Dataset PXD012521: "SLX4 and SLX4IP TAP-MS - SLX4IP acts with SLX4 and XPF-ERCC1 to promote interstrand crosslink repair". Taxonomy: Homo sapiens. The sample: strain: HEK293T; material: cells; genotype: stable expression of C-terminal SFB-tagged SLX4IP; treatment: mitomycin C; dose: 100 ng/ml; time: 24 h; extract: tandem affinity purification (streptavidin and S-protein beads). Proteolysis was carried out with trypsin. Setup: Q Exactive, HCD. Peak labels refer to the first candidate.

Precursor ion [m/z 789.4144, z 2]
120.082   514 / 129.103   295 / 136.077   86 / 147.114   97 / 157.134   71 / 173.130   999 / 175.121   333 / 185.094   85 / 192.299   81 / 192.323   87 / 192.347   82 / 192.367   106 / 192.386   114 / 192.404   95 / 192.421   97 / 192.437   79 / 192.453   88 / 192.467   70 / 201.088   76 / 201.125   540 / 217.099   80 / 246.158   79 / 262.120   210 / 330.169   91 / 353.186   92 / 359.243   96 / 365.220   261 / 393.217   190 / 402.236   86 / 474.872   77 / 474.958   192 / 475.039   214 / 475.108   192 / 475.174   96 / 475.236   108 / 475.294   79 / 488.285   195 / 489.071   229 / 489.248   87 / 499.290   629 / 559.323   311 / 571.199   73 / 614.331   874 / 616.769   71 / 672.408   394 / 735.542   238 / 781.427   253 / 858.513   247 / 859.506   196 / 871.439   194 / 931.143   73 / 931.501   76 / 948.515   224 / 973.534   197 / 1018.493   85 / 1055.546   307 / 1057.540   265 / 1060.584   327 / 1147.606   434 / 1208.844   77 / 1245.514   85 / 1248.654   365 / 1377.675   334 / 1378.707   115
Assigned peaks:
- y1, 175.121
- y2, 246.158
- y3, 359.243
- y4, 488.285
- y5, 559.323
- y6, 672.408
- y8, 858.513
- y9, 973.534
- y10, 1060.584
- y11, 1147.606
- y12, 1248.654
- b2, 201.125
- b3, 330.169
- a2, 173.130
Leading candidate: TVETSSDSVIAEIAR
Posterior probability: 99%
Mods: none
Chemical formula: C65H112N18O27
Calculated monoisotopic mass: 1576.7944 Da
Mass error: +12.6 ppm
Matched intensity: 35%
Bond coverage: 12 of 14
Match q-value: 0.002
Protein match: Protein SLX4IP (SLX4IP, Q5VYV7)
Position in protein: 189-203
Protein's organism: Homo sapiens
Cleavage: one end was not made by the enzyme